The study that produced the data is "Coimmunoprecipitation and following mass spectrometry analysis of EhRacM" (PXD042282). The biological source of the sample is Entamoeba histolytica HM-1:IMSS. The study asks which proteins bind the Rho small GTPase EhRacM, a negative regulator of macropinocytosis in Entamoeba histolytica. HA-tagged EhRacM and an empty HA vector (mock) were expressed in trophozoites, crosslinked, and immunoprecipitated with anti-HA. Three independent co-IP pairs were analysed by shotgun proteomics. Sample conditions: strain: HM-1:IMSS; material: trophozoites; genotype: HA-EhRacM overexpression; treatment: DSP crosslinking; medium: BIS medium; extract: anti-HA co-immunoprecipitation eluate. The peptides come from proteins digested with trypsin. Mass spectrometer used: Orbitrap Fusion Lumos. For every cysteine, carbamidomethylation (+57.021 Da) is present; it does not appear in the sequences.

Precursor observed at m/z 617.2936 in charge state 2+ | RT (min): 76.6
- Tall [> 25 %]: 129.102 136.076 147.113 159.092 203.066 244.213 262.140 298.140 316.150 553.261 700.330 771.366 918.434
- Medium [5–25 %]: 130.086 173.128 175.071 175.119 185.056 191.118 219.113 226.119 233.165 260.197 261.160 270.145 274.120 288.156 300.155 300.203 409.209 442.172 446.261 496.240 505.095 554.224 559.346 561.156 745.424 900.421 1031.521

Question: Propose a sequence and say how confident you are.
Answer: DSIFAFGSFDK
ID confidence: 99%

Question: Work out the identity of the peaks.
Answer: 147.113 = y1, 262.140 = y2, 409.209 = y3, 496.240 = y4, 553.261 = y5, 700.330 = y6, 771.366 = y7, 918.434 = y8, 1031.521 = y9, 203.066 = b2, 316.150 = b3, 129.102 = y1-H2O, 130.086 = y1-NH3, 900.421 = y8-H2O, 185.056 = b2-H2O, 298.140 = b3-H2O, 175.071 = a2, 288.156 = a3, 191.118 = int(FA-CO), 219.113 = int(FA), 233.165 = int(IF-CO), 261.160 = int(IF)

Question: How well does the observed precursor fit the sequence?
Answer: The calculated m/z comes out at 617.2930, for an error of +1.0 ppm.